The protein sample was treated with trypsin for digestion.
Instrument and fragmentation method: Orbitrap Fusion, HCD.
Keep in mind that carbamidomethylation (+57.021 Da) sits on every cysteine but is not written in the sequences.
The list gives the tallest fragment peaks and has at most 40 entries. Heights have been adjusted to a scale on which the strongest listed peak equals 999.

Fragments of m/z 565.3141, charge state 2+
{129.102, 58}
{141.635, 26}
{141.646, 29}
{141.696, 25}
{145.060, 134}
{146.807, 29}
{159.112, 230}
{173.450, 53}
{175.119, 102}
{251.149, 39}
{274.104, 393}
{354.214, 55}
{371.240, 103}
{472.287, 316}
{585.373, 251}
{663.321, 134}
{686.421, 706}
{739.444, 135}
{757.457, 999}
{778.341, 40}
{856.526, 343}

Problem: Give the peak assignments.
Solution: 145.060 is b2; 175.119 is y1; 274.104 is b3; 354.214 is y3-NH3; 371.240 is y3; 472.287 is y4; 585.373 is y5; 686.421 is y6; 739.444 is y7-H2O; 757.457 is y7; 856.526 is y8

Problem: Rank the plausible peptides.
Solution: SGEVATITPVR
P(correct): 0.99